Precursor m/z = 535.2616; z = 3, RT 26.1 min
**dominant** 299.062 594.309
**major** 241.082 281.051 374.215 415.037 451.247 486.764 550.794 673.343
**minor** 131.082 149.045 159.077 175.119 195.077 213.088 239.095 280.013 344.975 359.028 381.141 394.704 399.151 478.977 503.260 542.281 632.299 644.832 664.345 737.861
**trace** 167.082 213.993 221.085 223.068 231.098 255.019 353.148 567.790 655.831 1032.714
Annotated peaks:
175.119  y1 +R
374.215  y3 +AQ
503.260  y4 +E
632.299  y5 +E
394.704  y6(2+) +R
451.247  y7(2+) +L
486.764  y8(2+) +A
550.794  y9(2+) +Q
594.309  y10(2+) +S
644.832  y11(2+) +T
673.343  y12(2+) +G
737.861  y13(2+) +E
542.281  y9-17(2+)
664.345  y12-18(2+)
241.082  b2-18
399.151  b4-18
231.098  a2
131.082  GT-28 internal
159.077  GT internal
Best match: EEGTSQALREEAQR
How sure: 0.99
Calculated monoisotopic mass: 1602.7598 Da
Mass error: +2.0 ppm
Intensity explained: 53%
Backbone bonds with an ion: 12 of 13
Protein: Centrosomal protein of 85 kDa (CEP85, Q6P2H3)
Residues: 607-620
Order taken from the database: A12-Q13

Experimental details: The sample was prepared from Homo sapiens. Fragmented using HCD.